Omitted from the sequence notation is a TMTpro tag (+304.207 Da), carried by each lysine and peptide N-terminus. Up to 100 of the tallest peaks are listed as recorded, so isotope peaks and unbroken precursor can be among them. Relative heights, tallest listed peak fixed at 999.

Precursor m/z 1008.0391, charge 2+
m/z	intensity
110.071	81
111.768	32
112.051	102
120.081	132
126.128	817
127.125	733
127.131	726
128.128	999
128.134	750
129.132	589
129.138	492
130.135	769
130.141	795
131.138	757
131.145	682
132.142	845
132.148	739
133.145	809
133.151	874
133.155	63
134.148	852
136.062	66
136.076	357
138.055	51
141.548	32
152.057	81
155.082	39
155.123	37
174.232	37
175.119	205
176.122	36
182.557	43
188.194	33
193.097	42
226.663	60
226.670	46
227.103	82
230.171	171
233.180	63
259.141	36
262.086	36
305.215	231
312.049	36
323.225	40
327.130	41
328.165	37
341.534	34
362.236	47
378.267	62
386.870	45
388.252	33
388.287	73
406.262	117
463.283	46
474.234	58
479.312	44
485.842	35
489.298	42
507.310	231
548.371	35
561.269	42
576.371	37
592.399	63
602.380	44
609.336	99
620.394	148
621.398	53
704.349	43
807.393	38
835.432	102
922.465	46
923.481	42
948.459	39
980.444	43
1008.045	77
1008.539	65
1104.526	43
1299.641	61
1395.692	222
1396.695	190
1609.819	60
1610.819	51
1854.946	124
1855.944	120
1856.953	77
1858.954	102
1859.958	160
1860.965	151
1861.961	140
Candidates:
- TTLPTFQSPEFSVTR (confidence 0.99)
PTMs: only the fixed ones
Calculated monoisotopic mass: 2014.0696 Da
Precursor mass error: -3.0 ppm
Share of listed intensity explained: 82%
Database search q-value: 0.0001
Protein match: Sorting nexin-5 (SNX5, Q9Y5X3)
Neutral mass: 2014.064 Da
Order not fixed by the main ion series: P4-Q7, P9-E10, F11-T14
Annotation:
- 175.119: y1
- 609.336: y5
- 835.432: y7
- 922.465: y8
- 1395.692: y12
- 1609.819: y14
- 406.262: b1
- 507.310: b2
- 620.394: b3
- 259.141: y2-NH3
- 489.298: b2-H2O
- 602.380: b3-H2O
- 378.267: a1
- 479.312: a2
- 592.399: a3
- 1008.045: prec++
- 474.234: internal PTFQ
- 561.269: internal PTFQS
- 120.081: immonium F
- 305.215: whole tag
- 126.128: reporter
- 127.125: reporter
- 127.131: reporter
- 128.128: reporter
- 128.134: reporter
- 129.132: reporter
- 129.138: reporter
- 130.135: reporter
- 130.141: reporter
- 131.138: reporter
- 131.145: reporter
- 132.142: reporter
- 132.148: reporter
- 133.145: reporter
- 133.151: reporter
- 133.155: reporter
- 134.148: reporter
- 176.122: y1 isotope
- 621.398: b3 isotope
- 1008.539: prec++ isotope
- 1396.695: y12 isotope
- 1610.819: y14 isotope

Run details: The sample under study is from Homo sapiens. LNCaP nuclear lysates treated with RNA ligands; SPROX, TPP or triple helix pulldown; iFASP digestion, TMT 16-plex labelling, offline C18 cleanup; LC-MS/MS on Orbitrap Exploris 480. Experimental condition: strain: LNCaP; material: nuclear lysate. Proteins were cut into peptides with trypsin. Fragmentation by HCD; spectra measured on Orbitrap Exploris 480.